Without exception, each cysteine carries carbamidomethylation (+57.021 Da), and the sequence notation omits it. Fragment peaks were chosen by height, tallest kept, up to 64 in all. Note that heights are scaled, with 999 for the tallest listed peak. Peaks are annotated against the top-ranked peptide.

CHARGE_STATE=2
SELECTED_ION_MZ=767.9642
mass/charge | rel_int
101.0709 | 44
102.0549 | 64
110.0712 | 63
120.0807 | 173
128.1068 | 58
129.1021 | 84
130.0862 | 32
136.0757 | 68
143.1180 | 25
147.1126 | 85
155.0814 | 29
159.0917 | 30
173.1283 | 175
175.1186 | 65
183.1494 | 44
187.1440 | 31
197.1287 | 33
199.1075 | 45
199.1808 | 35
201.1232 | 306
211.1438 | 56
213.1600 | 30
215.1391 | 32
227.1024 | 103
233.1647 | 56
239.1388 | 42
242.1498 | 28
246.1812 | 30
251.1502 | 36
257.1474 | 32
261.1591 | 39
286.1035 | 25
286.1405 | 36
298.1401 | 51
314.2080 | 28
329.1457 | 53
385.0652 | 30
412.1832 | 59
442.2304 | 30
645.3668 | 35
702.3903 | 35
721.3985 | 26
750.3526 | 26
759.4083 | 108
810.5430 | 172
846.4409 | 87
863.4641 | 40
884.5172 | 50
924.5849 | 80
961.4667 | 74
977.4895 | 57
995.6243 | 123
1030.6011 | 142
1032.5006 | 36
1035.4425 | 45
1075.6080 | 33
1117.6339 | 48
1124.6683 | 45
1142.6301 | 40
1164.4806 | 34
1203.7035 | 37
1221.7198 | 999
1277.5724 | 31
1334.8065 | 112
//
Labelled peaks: {"immonium Q": 101.0709, "immonium E": 102.0549, "y1-H2O": 129.1021, "y1-NH3": 130.0862, "y1": 147.1126, "a2": 173.1283, "internal LP-CO": 183.1494, "internal PE-CO": 199.1075, "b2": 201.1232, "internal LP": 211.1438, "internal IV": 213.1600, "internal PE": 227.1024, "internal LQ": 242.1498, "y2": 246.1812, "internal PEA": 298.1401, "b3": 314.2080, "internal PEAN": 412.1832, "y7": 810.5430, "y8": 924.5849, "y9": 995.6243, "b10-H2O": 1030.6011, "y10": 1124.6683, "y11-H2O": 1203.7035, "y11": 1221.7198, "y12": 1334.8065}
Assignment: SILPEANPLLQIVK 99%
Monoisotopic mass: 1533.9130 Da | Precursor error: +0.5 ppm | Matched intensity: 62% | Cleavages seen: 8 of 13 | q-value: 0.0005 | Precursor neutral mass: 1533.914 Da | Order taken from the database: S1-I2, P8-I12

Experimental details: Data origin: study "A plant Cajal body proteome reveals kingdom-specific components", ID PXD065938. Sample organism: Nicotiana benthamiana. Sample details: material: leaf nuclear fractions and isolated Cajal bodies; extract: fluorescence-activated sorted nuclei and particles, crosslink reversed; method: label-free, Orbitrap Exploris 480, top20 HCD; pooled peak list. Digestion enzyme: trypsin. Fragment m/z values are singly charged equivalents where a charge could be assigned, and as recorded otherwise.